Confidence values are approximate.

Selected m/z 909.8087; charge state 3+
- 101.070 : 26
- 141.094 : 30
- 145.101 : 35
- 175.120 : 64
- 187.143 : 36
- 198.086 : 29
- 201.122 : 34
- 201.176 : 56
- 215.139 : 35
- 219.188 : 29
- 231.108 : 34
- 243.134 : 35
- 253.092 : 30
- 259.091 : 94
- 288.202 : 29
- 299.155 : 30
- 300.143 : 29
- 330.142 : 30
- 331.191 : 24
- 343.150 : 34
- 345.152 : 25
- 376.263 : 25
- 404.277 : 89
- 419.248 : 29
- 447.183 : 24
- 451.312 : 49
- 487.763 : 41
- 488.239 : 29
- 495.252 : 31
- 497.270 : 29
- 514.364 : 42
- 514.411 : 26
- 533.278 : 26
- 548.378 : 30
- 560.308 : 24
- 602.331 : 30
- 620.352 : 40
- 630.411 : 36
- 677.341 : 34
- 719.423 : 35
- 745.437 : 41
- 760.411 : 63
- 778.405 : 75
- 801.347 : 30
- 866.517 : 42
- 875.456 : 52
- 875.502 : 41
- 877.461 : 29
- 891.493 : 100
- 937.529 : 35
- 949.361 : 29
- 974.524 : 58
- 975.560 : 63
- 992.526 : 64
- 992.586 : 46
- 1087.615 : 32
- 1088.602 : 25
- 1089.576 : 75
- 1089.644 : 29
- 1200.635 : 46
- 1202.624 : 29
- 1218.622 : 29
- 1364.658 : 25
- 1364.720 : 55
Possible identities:
1. (itraq8)-NNSGTLTLEEFQDVMDDILLR (toss-up, 50%)
2. (itraq8)-NNSGTLTIEEFQDVMDDILLR (toss-up, 50%)
Leucine and isoleucine cannot be told apart here.
Fragment matches (top candidate):
175.120,y1 +R
288.202,y2 +L
514.364,y4 +IL
875.456,y7 +MDD
974.524,y8 +V
487.763,y8++
1089.576,y9 +D
1364.658,y11 +FQ
419.248,b1 +(itraq8)-N
677.341,b4 +NSG
778.405,b5 +T
891.493,b6 +L
992.526,b7 +T
602.331,b3-H2O
1087.615,b8-H2O
1088.602,b8-NH3
101.070,immonium Q

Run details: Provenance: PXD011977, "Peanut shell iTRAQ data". The specimen is from Arachis hypogaea. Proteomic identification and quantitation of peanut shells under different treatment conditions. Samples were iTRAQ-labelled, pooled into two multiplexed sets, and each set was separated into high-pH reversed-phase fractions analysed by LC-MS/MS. Conditions of this sample: run type: fraction series; material: shell; extract: high-pH reversed-phase peptide fraction; itraq channels: mixed treatment conditions. Proteolytic enzyme: trypsin. Tandem mass spectra were obtained on TripleTOF 5600.